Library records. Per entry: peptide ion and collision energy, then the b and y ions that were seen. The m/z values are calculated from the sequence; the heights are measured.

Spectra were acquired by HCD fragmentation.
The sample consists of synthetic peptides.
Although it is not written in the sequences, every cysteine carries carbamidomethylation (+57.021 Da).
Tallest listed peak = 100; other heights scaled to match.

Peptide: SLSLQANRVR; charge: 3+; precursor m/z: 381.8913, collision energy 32
• m/z 175.119 (15) "y1"
• m/z 201.123 (13) "b2"
• m/z 215.648 (1) "y3++"
• m/z 272.669 (1) "y4++"
• m/z 274.187 (3) "y2"
• m/z 288.155 (1) "b3"
• m/z 308.188 (3) "y5++"
• m/z 372.217 (10) "y6++"
• m/z 428.759 (12) "y7++"
• m/z 430.288 (1) "y3"
• m/z 472.275 (100) "y8++"
• m/z 528.817 (5) "y9++"
• m/z 544.331 (1) "y4"
• m/z 615.369 (3) "y5"
• m/z 743.427 (3) "y6"

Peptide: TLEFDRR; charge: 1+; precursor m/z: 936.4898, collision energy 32
• m/z 175.119 (32) "y1"
• m/z 331.220 (65) "y2"
• m/z 593.315 (5) "y4"
• m/z 762.378 (100) "b6"

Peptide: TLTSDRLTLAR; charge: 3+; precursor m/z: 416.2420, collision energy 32
• m/z 175.119 (22) "y1"
• m/z 215.139 (8) "b2"
• m/z 246.156 (2) "y2"
• m/z 316.187 (1) "b3"
• m/z 337.677 (1) "b6++"
• m/z 359.240 (3) "y3"
• m/z 365.240 (16) "y6++"
• m/z 394.219 (1) "b7++"
• m/z 422.754 (4) "y7++"
• m/z 444.743 (1) "b8++"
• m/z 460.288 (6) "y4"
• m/z 466.270 (14) "y8++"
• m/z 501.285 (4) "b9++"
• m/z 516.793 (100) "y9++"
• m/z 518.246 (1) "b5"
• m/z 573.336 (11) "y10++"
• m/z 674.347 (2) "b6"
• m/z 787.431 (2) "b7"

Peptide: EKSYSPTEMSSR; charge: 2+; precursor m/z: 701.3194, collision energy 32
• m/z 175.119 (5) "y1"
• m/z 258.145 (13) "b2"
• m/z 262.151 (2) "y2"
• m/z 345.177 (20) "b3"
• m/z 349.183 (5) "y3"
• m/z 404.187 (4) "y7++"
• m/z 447.703 (2) "y8++"
• m/z 480.223 (14) "y4"
• m/z 508.240 (4) "b4"
• m/z 595.272 (4) "b5"
• m/z 609.266 (5) "y5"
• m/z 636.798 (12) "y11++"
• m/z 692.325 (20) "b6"
• m/z 710.314 (7) "y6"
• m/z 793.373 (1) "b7"
• m/z 807.367 (100) "y7"
• m/z 894.399 (66) "y8"
• m/z 1057.462 (37) "y9"
• m/z 1144.494 (91) "y10"

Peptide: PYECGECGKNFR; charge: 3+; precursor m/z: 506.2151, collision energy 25
• m/z 175.119 (2) "y1"
• m/z 261.123 (18) "b2"
• m/z 282.666 (1) "y4++"
• m/z 311.177 (2) "y5++"
• m/z 322.187 (2) "y2"
• m/z 390.166 (7) "b3"
• m/z 391.192 (10) "y6++"
• m/z 436.230 (7) "y3"
• m/z 455.714 (1) "y7++"
• m/z 484.224 (9) "y8++"
• m/z 541.208 (1) "b9++"
• m/z 550.197 (3) "b4"
• m/z 564.240 (37) "y9++"
• m/z 564.325 (2) "y4"
• m/z 598.229 (1) "b10++"
• m/z 607.218 (2) "b5"
• m/z 621.347 (8) "y5"
• m/z 628.761 (98) "y10++"
• m/z 671.763 (1) "b11++"
• m/z 710.293 (100) "y11++"
• m/z 736.261 (5) "b6"
• m/z 781.377 (6) "y6"
• m/z 896.291 (1) "b7"
• m/z 910.420 (1) "y7"
• m/z 953.313 (1) "b8"
• m/z 967.441 (4) "y8"
• m/z 1081.408 (1) "b9"
• m/z 1127.472 (2) "y9"

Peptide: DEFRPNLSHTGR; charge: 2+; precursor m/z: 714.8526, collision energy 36
• m/z 175.119 (44) "y1"
• m/z 232.140 (10) "y2"
• m/z 245.077 (31) "b2"
• m/z 333.188 (13) "y3"
• m/z 441.233 (15) "y8++"
• m/z 470.247 (15) "y4"
• m/z 548.246 (27) "b4"
• m/z 548.762 (7) "b9++"
• m/z 557.279 (15) "y5"
• m/z 592.818 (92) "y10++"
• m/z 599.286 (9) "b10++"
• m/z 657.339 (73) "y11++"
• m/z 670.363 (7) "y6"
• m/z 759.342 (6) "b6"
• m/z 784.406 (8) "y7"
• m/z 881.459 (100) "y8"
• m/z 959.458 (26) "b8"
• m/z 1096.517 (6) "b9"
• m/z 1254.586 (6) "b11"

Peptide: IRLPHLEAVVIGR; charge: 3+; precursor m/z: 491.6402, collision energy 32
• m/z 175.119 (8) "y1"
• m/z 222.650 (1) "y4++"
• m/z 232.140 (7) "y2"
• m/z 240.668 (1) "b4++"
• m/z 270.192 (7) "b2"
• m/z 272.184 (1) "y5++"
• m/z 309.198 (100) "b5++"
• m/z 345.224 (21) "y3"
• m/z 365.740 (27) "b6++"
• m/z 383.277 (10) "b3"
• m/z 428.766 (1) "y8++"
• m/z 430.261 (65) "b7++"
• m/z 444.293 (47) "y4"
• m/z 465.780 (52) "b8++"
• m/z 480.329 (13) "b4"
• m/z 497.296 (4) "y9++"
• m/z 515.314 (12) "b9++"
• m/z 543.361 (38) "y5"
• m/z 545.822 (2) "y10++"
• m/z 564.848 (2) "b10++"
• m/z 602.364 (1) "y11++"
• m/z 614.398 (79) "y6"
• m/z 617.388 (89) "b5"
• m/z 680.415 (1) "y12++"
• m/z 730.472 (3) "b6"
• m/z 743.441 (82) "y7"
• m/z 856.525 (23) "y8"
• m/z 859.515 (2) "b7"
• m/z 930.552 (3) "b8"
• m/z 993.584 (1) "y9"
• m/z 1029.620 (2) "b9"
• m/z 1090.637 (1) "y10"
• m/z 1128.689 (1) "b10"

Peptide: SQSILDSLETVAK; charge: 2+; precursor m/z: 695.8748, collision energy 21
• m/z 147.113 (18) "y1"
• m/z 216.098 (66) "b2"
• m/z 303.130 (23) "b3"
• m/z 416.214 (20) "b4"
• m/z 644.325 (18) "b6"
• m/z 862.452 (48) "y8"
• m/z 975.536 (79) "y9"
• m/z 1088.620 (28) "y10"
• m/z 1175.652 (100) "y11"

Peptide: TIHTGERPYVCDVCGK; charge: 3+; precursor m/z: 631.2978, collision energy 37
• m/z 147.113 (59) "y1"
• m/z 204.134 (79) "y2"
• m/z 215.139 (14) "b2"
• m/z 227.126 (6) "b4++"
• m/z 352.198 (27) "b3"
• m/z 364.165 (100) "y3"
• m/z 463.233 (40) "y4"
• m/z 578.260 (9) "y5"
• m/z 627.292 (6) "y10++"
• m/z 715.330 (15) "b12++"
• m/z 720.324 (34) "y12++"
• m/z 738.291 (21) "y6"
• m/z 770.848 (76) "y13++"
• m/z 795.411 (5) "b7"
• m/z 837.359 (10) "y7"
• m/z 839.377 (29) "y14++"
• m/z 1097.475 (17) "y9"

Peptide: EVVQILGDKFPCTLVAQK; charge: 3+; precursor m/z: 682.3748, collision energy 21
• m/z 147.113 (1) "y1"
• m/z 229.118 (6) "b2"
• m/z 328.187 (2) "b3"
• m/z 346.208 (1) "y3"
• m/z 445.277 (1) "y4"
• m/z 456.245 (4) "b4"
• m/z 458.750 (14) "y8++"
• m/z 532.284 (2) "y9++"
• m/z 558.361 (1) "y5"
• m/z 565.316 (1) "b10++"
• m/z 569.329 (6) "b5"
• m/z 596.331 (2) "y10++"
• m/z 653.845 (3) "y11++"
• m/z 659.409 (1) "y6"
• m/z 682.356 (100) "y12++"
• m/z 738.898 (30) "y13++"
• m/z 795.440 (16) "y14++"
• m/z 819.439 (1) "y7"
• m/z 850.458 (1) "b15++"
• m/z 854.462 (1) "b8"
• m/z 859.469 (9) "y15++"
• m/z 909.003 (8) "y16++"
• m/z 916.492 (8) "y8"
• m/z 982.557 (1) "b9"
• m/z 1129.625 (2) "b10"

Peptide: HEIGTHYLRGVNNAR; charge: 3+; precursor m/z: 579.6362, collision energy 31
• m/z 175.119 (7) "y1"
• m/z 246.156 (1) "y2"
• m/z 267.109 (38) "b2"
• m/z 338.164 (2) "b6++"
• m/z 380.193 (5) "b3"
• m/z 393.720 (1) "y7++"
• m/z 419.696 (1) "b7++"
• m/z 437.214 (1) "b4"
• m/z 450.262 (1) "y8++"
• m/z 474.242 (1) "y4"
• m/z 531.794 (2) "y9++"
• m/z 538.262 (1) "b5"
• m/z 554.288 (2) "b9++"
• m/z 582.799 (1) "b10++"
• m/z 600.323 (4) "y10++"
• m/z 630.332 (4) "y6"
• m/z 650.847 (3) "y11++"
• m/z 675.321 (1) "b6"
• m/z 679.358 (37) "y12++"
• m/z 689.355 (1) "b12++"
• m/z 735.900 (100) "y13++"
• m/z 746.376 (2) "b13++"
• m/z 781.895 (2) "b14++"
• m/z 800.421 (65) "y14++"

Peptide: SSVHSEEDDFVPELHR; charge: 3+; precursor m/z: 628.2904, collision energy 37
• m/z 175.071 (1) "b2"
• m/z 175.119 (16) "y1"
• m/z 213.135 (1) "y3++"
• m/z 312.178 (4) "y2"
• m/z 326.182 (20) "y5++"
• m/z 375.716 (1) "y6++"
• m/z 378.662 (1) "b7++"
• m/z 411.199 (14) "b4"
• m/z 425.262 (20) "y3"
• m/z 436.175 (1) "b8++"
• m/z 449.251 (2) "y7++"
• m/z 493.689 (3) "b9++"
• m/z 498.231 (6) "b5"
• m/z 554.305 (15) "y4"
• m/z 627.273 (6) "b6"
• m/z 651.357 (100) "y5"
• m/z 750.426 (5) "y6"
• m/z 756.316 (5) "b7"
• m/z 871.343 (5) "b8"
• m/z 897.494 (1) "y7"
• m/z 986.370 (33) "b9"
• m/z 1012.521 (1) "y8"
• m/z 1133.438 (10) "b10"
• m/z 1232.507 (1) "b11"